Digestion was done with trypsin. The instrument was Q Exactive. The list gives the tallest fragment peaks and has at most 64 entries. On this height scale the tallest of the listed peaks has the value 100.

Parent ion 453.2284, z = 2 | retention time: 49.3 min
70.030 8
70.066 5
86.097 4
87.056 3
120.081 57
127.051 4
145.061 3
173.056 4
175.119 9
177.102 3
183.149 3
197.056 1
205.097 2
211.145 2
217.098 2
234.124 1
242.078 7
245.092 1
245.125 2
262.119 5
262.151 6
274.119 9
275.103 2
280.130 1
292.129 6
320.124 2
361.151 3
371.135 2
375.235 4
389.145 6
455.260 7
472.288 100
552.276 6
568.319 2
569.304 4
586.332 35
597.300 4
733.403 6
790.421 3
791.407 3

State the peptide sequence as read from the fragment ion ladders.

The precursor ion (m/z 453.2284, charge 2+) has a neutral mass of 904.442 Da.

Beginning at water plus a proton (19.018), read the y ions from the C-terminus:
y1 175.119: +156.101 = R
y2 262.151: +87.032 = S
y3 375.235: +113.084 = L/I
y4 472.288: +97.053 = P
y5 586.332: +114.044 = N
y6 733.403: +147.071 = F
y7 790.421: +57.018 = G
What is left from the last y ion to MH+: 115.03 = tentatively D

Series: b; read from: N-terminus; start: a proton (1.007):
b2 173.056: +172.049 = maybe D + G; order not shown
b3 320.124: +147.068 = F

What the steps support is <gap 115.03>GFNPLSR; they leave the rest open. L is written for L/I.

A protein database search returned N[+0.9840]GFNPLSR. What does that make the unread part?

115.03: N[+0.9840], 115.027 by calculation
The peptide's calculated mass is 904.440 Da.

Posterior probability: 0.98
Identified fragments:
ion	m/z
y1+	175.119
y2+	262.151
y3+	375.235
y4+	472.288
y5+	586.332
y6+	733.403
y7+	790.421
b2+	173.056
b3+	320.124
y2-NH3+	245.125
y4-NH3+	455.260
y5-H2O+	568.319
y5-NH3+	569.304
a2+	145.061
a3+	292.129
int(GF-CO)	177.102
int(PL-CO)	183.149
int(GF)	205.097
int(PL)	211.145
int(FN-CO)	234.124
int(FN)	262.119
imm P	70.066
imm L/I	86.097
imm N	87.056
imm F	120.081